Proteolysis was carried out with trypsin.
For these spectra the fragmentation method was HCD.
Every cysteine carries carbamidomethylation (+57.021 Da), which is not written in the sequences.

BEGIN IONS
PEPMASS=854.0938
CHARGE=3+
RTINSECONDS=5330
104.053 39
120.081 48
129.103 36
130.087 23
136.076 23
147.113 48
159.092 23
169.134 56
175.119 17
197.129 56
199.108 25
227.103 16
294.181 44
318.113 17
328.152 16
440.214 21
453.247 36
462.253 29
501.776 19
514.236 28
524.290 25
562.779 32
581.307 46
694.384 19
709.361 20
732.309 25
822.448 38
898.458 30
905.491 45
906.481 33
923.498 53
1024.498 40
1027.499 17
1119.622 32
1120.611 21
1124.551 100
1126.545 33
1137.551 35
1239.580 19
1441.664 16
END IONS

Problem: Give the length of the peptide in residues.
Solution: 23 residues.

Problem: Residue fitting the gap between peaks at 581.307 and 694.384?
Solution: The gap comes to 113.077. The residue that fits is leucine or isoleucine (L/I), residue mass 113.084.

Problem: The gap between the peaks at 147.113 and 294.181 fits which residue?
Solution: Observed 147.068, residue mass 147.068, matched to phenylalanine (F).

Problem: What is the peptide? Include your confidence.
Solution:
  IPQGANLQTPVMADPETCLMVFK (firm)

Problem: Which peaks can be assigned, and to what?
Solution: y(9) 1124.551 | y(3)^2 197.129 | b(9) 923.498 | F immonium 120.081 | y(1) 147.113 | b(6) 581.307 | b(9)-H2O 905.491 | y(2) 294.181 | M immonium 104.053 | b(8) 822.448 | y(1)-H2O 129.103 | y(9)^2 562.779 | b(11) 1119.622 | y(7) 898.458 | internal-PVMAD 514.236 | y(4) 524.290 | internal-PETCLM 732.309 | internal-TP 199.108 | y(1)-NH3 130.087 | y(10) 1239.580 | b(7) 694.384 | y(8) 1027.499 | internal-MAD 318.113 | internal-PE 227.103 | y(12) 1441.664 | internal-PET 328.152

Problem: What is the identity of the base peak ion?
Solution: Peak m/z 1124.551 -> y(9): the last 9 residues (PETCLMVFK), charge 1+.